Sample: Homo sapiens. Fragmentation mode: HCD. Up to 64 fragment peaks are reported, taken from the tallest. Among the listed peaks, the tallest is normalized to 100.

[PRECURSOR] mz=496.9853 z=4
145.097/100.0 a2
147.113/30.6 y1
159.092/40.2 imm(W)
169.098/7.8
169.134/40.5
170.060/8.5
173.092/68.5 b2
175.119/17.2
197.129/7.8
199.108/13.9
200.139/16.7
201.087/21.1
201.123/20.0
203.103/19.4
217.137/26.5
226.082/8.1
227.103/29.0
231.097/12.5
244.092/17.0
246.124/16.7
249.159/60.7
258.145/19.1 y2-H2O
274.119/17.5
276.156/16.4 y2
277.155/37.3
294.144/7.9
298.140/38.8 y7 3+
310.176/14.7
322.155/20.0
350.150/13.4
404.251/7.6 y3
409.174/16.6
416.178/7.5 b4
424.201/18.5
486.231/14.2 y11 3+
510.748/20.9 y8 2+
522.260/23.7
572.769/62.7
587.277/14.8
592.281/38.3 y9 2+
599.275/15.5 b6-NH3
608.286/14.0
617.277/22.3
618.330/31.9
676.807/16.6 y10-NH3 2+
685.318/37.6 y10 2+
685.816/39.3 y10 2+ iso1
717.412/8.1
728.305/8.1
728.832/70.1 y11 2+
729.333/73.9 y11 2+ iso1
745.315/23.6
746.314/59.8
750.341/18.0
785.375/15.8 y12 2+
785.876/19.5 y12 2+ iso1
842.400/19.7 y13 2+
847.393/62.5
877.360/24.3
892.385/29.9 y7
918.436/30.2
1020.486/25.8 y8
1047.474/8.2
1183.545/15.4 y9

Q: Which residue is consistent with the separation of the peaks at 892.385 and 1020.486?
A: The separation is 128.101, consistent with lysine (K) at residue mass 128.095.

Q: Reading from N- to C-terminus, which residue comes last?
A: Lysine, written K.

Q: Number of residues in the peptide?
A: 16 residues long.

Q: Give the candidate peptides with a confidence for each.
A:
- TAENLSWYKDDEEKEK: near certain

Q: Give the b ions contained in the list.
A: b2 and b4.